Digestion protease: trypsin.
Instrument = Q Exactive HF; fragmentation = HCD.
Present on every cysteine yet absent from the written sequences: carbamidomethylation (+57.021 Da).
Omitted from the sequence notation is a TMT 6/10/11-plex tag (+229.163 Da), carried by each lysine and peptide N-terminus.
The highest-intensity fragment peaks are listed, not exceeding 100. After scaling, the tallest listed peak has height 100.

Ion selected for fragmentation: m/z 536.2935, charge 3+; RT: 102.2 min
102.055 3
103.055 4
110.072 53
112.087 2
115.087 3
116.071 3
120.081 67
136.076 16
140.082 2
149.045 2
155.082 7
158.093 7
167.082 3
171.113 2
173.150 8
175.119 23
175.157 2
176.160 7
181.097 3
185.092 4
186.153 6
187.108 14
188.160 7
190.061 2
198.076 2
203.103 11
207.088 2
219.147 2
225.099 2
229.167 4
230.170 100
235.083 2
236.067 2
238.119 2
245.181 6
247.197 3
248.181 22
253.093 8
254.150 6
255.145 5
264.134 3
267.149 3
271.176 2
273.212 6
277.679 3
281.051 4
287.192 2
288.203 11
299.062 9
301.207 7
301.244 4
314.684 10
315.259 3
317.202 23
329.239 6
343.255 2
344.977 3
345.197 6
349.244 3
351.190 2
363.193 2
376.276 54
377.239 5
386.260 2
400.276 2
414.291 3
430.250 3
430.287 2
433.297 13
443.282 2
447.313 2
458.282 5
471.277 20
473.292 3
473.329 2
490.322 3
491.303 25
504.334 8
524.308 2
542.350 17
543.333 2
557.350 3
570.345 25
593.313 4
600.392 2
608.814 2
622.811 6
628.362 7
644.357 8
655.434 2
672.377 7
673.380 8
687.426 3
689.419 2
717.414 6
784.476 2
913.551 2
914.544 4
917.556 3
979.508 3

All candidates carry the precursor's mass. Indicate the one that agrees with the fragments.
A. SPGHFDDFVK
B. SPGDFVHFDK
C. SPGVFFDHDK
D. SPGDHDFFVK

Select C (SPGVFFDHDK). The number of matched b and y ions is 3 for A, 4 for B, 9 for C and 3 for D.

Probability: 0.99
Assigned peaks:
y1	376.276
y2	491.303
y3	628.362
y3++	314.684
b1	317.202
b3	471.277
b4	570.345
b5	717.414
b7	979.508
y2-H2O	473.292
y4-H2O++	363.193
a2	386.260
a3	443.282
a4	542.350
a5	689.419
internal-PGV	254.150
imm. H	110.072
imm. F	120.081
tag ion	230.170